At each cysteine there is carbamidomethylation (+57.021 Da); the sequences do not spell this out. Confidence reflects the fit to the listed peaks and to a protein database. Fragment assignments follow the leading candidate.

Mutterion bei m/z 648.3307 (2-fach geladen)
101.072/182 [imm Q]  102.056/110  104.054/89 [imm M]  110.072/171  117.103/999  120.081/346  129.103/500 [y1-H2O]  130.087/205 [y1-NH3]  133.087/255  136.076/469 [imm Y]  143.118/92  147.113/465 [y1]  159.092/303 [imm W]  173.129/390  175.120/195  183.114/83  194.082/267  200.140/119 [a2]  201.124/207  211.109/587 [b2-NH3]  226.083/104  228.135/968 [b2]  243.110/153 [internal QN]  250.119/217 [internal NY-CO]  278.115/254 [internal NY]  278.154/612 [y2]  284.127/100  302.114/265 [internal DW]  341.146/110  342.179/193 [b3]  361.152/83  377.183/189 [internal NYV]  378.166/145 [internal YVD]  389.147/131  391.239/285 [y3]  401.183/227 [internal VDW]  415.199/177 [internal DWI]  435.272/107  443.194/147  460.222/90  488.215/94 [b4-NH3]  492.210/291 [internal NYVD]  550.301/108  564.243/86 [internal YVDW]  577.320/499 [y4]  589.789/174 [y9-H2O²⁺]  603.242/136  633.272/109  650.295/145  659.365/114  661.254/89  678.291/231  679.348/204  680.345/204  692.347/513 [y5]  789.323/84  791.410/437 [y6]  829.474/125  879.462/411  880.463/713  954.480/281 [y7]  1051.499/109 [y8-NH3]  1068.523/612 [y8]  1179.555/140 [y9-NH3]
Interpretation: VQNYVDWIMK 99%
PTMs: none; Molecular formula: C60H90N14O16S; Calculated mass: 1294.6380 Da; Precursor mass error: +6.8 ppm; Intensity explained: 60%; Backbone bonds with an ion: 8 of 9; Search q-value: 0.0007; Order not fixed by the main ion series: V1-Q2

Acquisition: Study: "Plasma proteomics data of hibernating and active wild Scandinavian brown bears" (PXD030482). Organism of origin: Ursus arctos arctos. Recorded for this sample: material: blood plasma (EDTA); extract: 50K MWCO filter permeate. Digestion: trypsin. Instrument: Q Exactive HF; fragmentation: HCD.